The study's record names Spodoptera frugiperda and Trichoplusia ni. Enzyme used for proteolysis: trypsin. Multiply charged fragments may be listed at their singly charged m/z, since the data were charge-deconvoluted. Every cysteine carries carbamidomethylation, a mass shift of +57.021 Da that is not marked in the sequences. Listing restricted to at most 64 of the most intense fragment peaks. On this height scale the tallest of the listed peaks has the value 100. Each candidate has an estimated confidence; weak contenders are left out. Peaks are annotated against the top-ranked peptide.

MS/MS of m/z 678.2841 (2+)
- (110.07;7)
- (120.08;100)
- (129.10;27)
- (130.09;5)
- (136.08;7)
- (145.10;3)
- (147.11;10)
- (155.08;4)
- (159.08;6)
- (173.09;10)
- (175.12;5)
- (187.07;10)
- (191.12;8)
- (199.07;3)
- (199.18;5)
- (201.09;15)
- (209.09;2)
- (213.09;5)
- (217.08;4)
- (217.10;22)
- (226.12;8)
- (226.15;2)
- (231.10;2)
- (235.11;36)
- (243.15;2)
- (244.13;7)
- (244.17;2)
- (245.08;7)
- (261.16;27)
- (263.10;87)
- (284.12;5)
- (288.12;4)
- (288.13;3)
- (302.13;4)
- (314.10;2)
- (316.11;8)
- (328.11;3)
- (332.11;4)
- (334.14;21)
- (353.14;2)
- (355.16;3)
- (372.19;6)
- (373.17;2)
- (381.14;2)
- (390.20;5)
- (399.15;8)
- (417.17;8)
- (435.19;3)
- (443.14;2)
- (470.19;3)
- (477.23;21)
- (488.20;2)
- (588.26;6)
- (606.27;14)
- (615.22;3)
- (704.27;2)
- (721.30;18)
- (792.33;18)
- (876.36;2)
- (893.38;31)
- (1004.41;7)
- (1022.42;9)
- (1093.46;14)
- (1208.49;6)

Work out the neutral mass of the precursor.
First m/z − 1.00728, then × 2: 1354.554 Da.

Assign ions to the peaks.
147.11 y1; 261.16 y2; 390.20 y3; 477.23 y4; 606.27 y5; 721.30 y6; 792.33 y7; 893.38 y8; 1022.42 y9; 1093.46 y10; 1208.49 y11; 263.10 b2; 334.14 b3; 129.10 y1-H2O; 130.09 y1-NH3; 243.15 y2-H2O; 244.13 y2-NH3; 372.19 y3-H2O; 373.17 y3-NH3; 588.26 y5-H2O; 704.27 y6-NH3; 876.36 y8-NH3; 1004.41 y9-H2O; 235.11 a2; 145.10 TA-CO internal; 155.08 TA-H2O internal; 159.08 DA-CO internal; 173.09 TA internal; 187.07 DA internal; 199.07 ES-H2O internal; 201.09 AE internal; 213.09 ET-H2O internal; 217.08 ES internal; 231.10 ET internal; 245.08 DE internal; 284.12 AET-H2O internal; 288.12 TAD internal; 302.13 AET internal; 314.10 DES-H2O internal; 316.11 DAE internal; 332.11 DES internal; 120.08 imm. F

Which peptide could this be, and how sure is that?
FDAETADESENK [0.99]